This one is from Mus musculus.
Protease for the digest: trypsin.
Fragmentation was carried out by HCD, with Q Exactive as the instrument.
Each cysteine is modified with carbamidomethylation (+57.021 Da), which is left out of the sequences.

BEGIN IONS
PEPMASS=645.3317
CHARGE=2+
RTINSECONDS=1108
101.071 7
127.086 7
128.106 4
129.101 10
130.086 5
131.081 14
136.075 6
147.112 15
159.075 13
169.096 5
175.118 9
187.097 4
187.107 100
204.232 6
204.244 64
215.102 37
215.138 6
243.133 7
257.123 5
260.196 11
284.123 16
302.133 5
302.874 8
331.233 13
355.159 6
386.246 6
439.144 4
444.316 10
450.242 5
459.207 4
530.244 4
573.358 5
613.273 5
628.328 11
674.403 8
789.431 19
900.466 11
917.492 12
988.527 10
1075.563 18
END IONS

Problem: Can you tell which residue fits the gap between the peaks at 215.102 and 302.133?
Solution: Gap: 87.031 | Match: serine (S) | Residue mass: 87.032

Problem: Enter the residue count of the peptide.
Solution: Residue count: 12.

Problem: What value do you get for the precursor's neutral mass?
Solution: 1288.649 Da, which is the difference m/z − 1.00728 multiplied by 2.

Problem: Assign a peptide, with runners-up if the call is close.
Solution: DVSAQDTELALK
Reliability: very high
Other candidates: none found

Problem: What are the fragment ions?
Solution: 101.071 imm(Q) | 129.101 y1-H2O | 130.086 y1-NH3 | 131.081 int SA-CO | 147.112 y1 | 159.075 int SA | 187.107 a2 | 215.102 b2 | 215.138 int EL-CO | 243.133 int EL | 260.196 y2 | 284.123 b3-H2O | 302.133 b3 | 331.233 y3 | 355.159 b4-H2O | 444.316 y4 | 450.242 y8-H2O++ | 459.207 int DTEL | 573.358 y5 | 674.403 y6 | 789.431 y7 | 900.466 y8-NH3 | 917.492 y8 | 988.527 y9 | 1075.563 y10